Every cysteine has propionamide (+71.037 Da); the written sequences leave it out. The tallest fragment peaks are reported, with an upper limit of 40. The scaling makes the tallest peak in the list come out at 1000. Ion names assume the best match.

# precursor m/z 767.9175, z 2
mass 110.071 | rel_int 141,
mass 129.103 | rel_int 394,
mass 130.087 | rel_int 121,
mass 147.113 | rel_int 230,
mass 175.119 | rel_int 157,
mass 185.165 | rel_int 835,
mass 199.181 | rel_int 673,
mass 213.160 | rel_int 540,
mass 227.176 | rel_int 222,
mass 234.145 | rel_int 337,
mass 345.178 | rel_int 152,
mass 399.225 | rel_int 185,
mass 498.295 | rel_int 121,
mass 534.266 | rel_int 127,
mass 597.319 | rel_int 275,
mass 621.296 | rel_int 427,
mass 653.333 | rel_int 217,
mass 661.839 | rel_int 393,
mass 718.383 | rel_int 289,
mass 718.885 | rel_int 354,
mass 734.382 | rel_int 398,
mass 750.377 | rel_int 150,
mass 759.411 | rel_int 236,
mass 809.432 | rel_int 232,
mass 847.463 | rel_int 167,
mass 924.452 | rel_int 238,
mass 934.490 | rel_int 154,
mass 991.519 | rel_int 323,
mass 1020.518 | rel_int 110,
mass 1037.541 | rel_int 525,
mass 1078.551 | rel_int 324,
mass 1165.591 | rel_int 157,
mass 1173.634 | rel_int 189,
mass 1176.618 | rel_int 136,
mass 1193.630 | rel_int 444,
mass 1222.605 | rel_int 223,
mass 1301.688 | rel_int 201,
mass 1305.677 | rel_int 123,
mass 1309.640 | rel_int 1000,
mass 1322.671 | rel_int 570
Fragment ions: y1+ (147.113), y2+ (234.145), y5+ (653.333), y6+ (809.432), y7+ (924.452), y8+ (1037.541), y10+ (1193.630), y10++ (597.319), y11+ (1322.671), y11++ (661.839), y12++ (718.383), b2+ (213.160), b4+ (399.225), b5+ (498.295), b10+ (1173.634), b11+ (1301.688), y1-H2O+ (129.103), y1-NH3+ (130.087), y3-NH3+ (345.178), y8-NH3+ (1020.518), a2+ (185.165), y12++ isotope (718.885)
Best hit: VLEGVIDRYQQSK [0.99]
Mods: none
Elemental formula: C67H111N19O22
Bonds covered: 11 of 12
Protein match: E3 ubiquitin-protein ligase TRIM9 (TRIM9, Q9C026)
Location: 150-162
Neutral mass: 1533.820 Da
Order not shown by the fragments: Y9-Q10

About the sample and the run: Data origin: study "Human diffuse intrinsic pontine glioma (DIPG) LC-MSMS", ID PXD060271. Sampled organism(s): Homo sapiens. Enzymatic digestion was performed using trypsin. Peptides were fragmented with HCD and the spectra were recorded on Q Exactive HF.